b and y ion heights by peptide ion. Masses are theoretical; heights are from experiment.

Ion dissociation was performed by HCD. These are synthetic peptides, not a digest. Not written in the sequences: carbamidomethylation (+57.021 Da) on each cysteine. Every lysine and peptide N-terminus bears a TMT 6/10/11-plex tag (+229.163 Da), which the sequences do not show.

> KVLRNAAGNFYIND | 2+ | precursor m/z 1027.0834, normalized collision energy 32
* (248.088, 13) = y2
* (361.172, 4) = y3
* (587.428, 15) = b1
* (606.403, 5) = b7(2+)
* (634.914, 3) = b8(2+)
* (686.497, 4) = b2
* (691.935, 31) = b9(2+)
* (765.469, 50) = b10(2+)
* (799.581, 4) = b3
* (847.001, 100) = b11(2+)
* (903.543, 45) = b12(2+)
* (960.565, 54) = b13(2+)
* (1211.799, 6) = b7
* (1367.670, 4) = y12
* (1382.863, 5) = b9
* (1466.739, 3) = y13

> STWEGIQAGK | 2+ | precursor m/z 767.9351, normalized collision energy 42
* (317.202, 86) = b1
* (376.276, 47) = y1
* (418.250, 94) = b2
* (433.297, 85) = y2
* (504.334, 73) = y3
* (604.329, 45) = b3
* (632.393, 56) = y4
* (733.372, 63) = b4
* (745.477, 10) = y5
* (790.393, 100) = b5
* (802.498, 45) = y6
* (903.477, 32) = b6
* (931.541, 19) = y7
* (1031.536, 25) = b7
* (1102.573, 8) = b8
* (1117.620, 7) = y8
* (1218.668, 5) = y9

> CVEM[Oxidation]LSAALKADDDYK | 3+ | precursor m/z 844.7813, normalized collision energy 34
* (376.276, 36) = y1
* (390.201, 44) = b1
* (489.269, 22) = b2
* (539.339, 100) = y2
* (618.312, 27) = b3
* (654.366, 44) = y3
* (656.861, 15) = y7(2+)
* (713.403, 14) = y8(2+)
* (748.922, 13) = y9(2+)
* (765.347, 8) = b4
* (769.393, 33) = y4
* (784.440, 20) = y10(2+)
* (789.443, 19) = b10(2+)
* (824.962, 8) = b11(2+)
* (827.956, 23) = y11(2+)
* (878.431, 4) = b5
* (882.475, 14) = b12(2+)
* (939.989, 14) = b13(2+)
* (955.457, 23) = y6
* (958.016, 3) = y13(2+)
* (997.502, 20) = b14(2+)
* (1022.537, 6) = y14(2+)
* (1072.072, 3) = y15(2+)
* (1079.034, 3) = b15(2+)
* (1107.538, 3) = b8
* (1312.715, 5) = y7

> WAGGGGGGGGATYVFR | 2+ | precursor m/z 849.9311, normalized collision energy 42
* (175.119, 100) = y1
* (322.187, 22) = y2
* (416.250, 60) = b1
* (421.256, 10) = y3
* (487.287, 27) = b2
* (544.308, 14) = b3
* (584.319, 13) = y4
* (601.330, 8) = b4
* (658.351, 8) = b5
* (685.367, 9) = y5
* (715.372, 7) = b6
* (772.394, 10) = b7
* (829.415, 8) = b8
* (870.447, 5) = y8
* (886.437, 12) = b9
* (927.468, 5) = y9
* (943.458, 22) = b10
* (984.490, 5) = y10
* (1014.495, 19) = b11
* (1115.543, 8) = b12
* (1212.576, 13) = y14
* (1283.613, 12) = y15

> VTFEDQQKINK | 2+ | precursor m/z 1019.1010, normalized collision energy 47
* (329.239, 100) = b1
* (376.276, 38) = y1
* (430.286, 73) = b2
* (490.319, 34) = y2
* (577.355, 26) = b3
* (603.403, 23) = y3
* (706.397, 21) = b4
* (821.424, 79) = b5
* (949.483, 15) = b6
* (1077.541, 10) = b7

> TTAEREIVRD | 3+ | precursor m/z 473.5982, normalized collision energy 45
* (134.045, 25) = y1
* (290.146, 29) = y2
* (331.218, 51) = b1
* (389.214, 35) = y3
* (394.225, 10) = y6(2+)
* (394.727, 60) = b5(2+)
* (432.266, 93) = b2
* (459.248, 71) = b6(2+)
* (502.298, 100) = y4
* (503.303, 95) = b3
* (515.790, 28) = b7(2+)
* (544.788, 10) = y9(2+)
* (565.324, 13) = b8(2+)
* (631.341, 46) = y5
* (632.345, 67) = b4

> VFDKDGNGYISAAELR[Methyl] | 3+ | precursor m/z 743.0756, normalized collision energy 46
* (189.135, 100) = y1
* (302.219, 76) = y2
* (329.239, 45) = b1
* (474.800, 4) = b4(2+)
* (476.307, 10) = b2
* (502.298, 4) = y4
* (532.313, 21) = b5(2+)
* (560.824, 6) = b6(2+)
* (573.336, 7) = y5
* (591.334, 41) = b3
* (617.845, 16) = b7(2+)
* (646.356, 37) = b8(2+)
* (660.367, 12) = y6
* (727.888, 20) = b9(2+)
* (773.452, 7) = y7
* (818.946, 9) = y13(2+)
* (936.515, 3) = y8
* (993.536, 5) = y9
* (1107.579, 5) = y10
* (1164.601, 16) = y11
* (1279.628, 3) = y12

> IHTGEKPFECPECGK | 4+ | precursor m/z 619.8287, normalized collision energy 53
* (240.660, 27) = b2(2+)
* (291.184, 14) = b3(2+)
* (297.168, 2) = y3(2+)
* (319.695, 15) = b4(2+)
* (343.254, 100) = b1
* (375.566, 7) = b6(3+)
* (376.276, 32) = y1
* (384.216, 12) = b5(2+)
* (407.917, 2) = b7(3+)
* (410.215, 1) = y5(2+)
* (433.297, 76) = y2
* (480.313, 41) = b2
* (562.845, 14) = b6(2+)
* (581.361, 7) = b3
* (593.328, 45) = y3
* (638.382, 7) = b4
* (684.906, 1) = b8(2+)
* (722.370, 11) = y4
* (749.427, 3) = b9(2+)
* (767.425, 11) = b5
* (819.423, 6) = y5

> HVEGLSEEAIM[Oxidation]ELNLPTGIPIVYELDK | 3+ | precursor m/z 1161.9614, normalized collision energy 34
* (367.229, 8) = b1
* (376.276, 61) = y1
* (466.298, 9) = b2
* (491.303, 12) = y2
* (555.785, 26) = b8(2+)
* (591.304, 47) = b9(2+)
* (595.340, 10) = b3
* (604.387, 14) = y3
* (647.846, 13) = b10(2+)
* (652.362, 7) = b4
* (721.363, 23) = b11(2+)
* (733.429, 8) = y4
* (765.446, 19) = b5
* (785.885, 17) = b12(2+)
* (852.478, 9) = b6
* (896.493, 27) = y5
* (899.448, 5) = b14(2+)
* (955.990, 18) = b15(2+)
* (981.520, 11) = b7
* (995.561, 21) = y6
* (1083.551, 4) = b18(2+)
* (1110.563, 26) = b8
* (1181.600, 44) = b9
* (1205.698, 100) = y8
* (1294.684, 33) = b10
* (1318.782, 6) = y9
* (1573.904, 41) = y12

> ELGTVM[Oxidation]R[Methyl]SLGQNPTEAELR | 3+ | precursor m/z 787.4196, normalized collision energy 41
* (175.119, 74) = y1
* (288.203, 100) = y2
* (359.213, 58) = b1
* (408.217, 3) = y7(2+)
* (417.246, 5) = y3
* (472.297, 19) = b2
* (488.283, 37) = y4
* (529.318, 18) = b3
* (617.325, 10) = y5
* (630.366, 44) = b4
* (652.366, 2) = b10(2+)
* (716.395, 5) = b11(2+)
* (718.373, 9) = y6
* (729.434, 30) = b5
* (742.894, 10) = y13(2+)
* (773.416, 9) = b12(2+)
* (815.426, 42) = y7
* (876.470, 3) = b6
* (929.469, 15) = y8
* (1057.527, 5) = y9
* (1114.549, 25) = y10
* (1227.633, 12) = y11
* (1314.665, 13) = y12